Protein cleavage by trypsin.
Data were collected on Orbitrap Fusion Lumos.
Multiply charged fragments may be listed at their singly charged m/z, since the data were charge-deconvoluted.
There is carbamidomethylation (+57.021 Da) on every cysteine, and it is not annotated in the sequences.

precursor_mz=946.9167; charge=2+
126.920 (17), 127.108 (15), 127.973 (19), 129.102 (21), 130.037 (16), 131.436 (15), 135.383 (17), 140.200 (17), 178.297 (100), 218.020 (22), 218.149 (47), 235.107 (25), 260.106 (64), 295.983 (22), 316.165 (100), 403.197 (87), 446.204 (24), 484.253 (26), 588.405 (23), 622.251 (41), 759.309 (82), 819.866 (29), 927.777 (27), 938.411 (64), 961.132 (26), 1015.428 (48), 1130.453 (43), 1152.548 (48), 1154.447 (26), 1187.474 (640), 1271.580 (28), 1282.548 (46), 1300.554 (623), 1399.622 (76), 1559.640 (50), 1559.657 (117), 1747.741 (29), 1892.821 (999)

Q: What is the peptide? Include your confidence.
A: FSVCVLGDQQHCDEAK [almost certain]

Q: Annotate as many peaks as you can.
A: 129.102: y1-H2O; 218.149: y2; 235.107: b2; 260.106: int(VC); 316.165: b3-H2O; 446.204: int(SVCV); 622.251: y5; 759.309: y6; 938.411: p-NH3^2; 1015.428: y8; 1130.453: y9; 1187.474: y10; 1271.580: b11; 1282.548: y11-H2O; 1300.554: y11; 1399.622: y12; 1559.657: y13; 1892.821: p

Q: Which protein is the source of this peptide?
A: Large ribosomal subunit protein uL1 (RPL10A, P62906), residues 63 to 78.

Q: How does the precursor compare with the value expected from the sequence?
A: The calculated value is m/z 946.9169, and the resulting error is -0.2 ppm.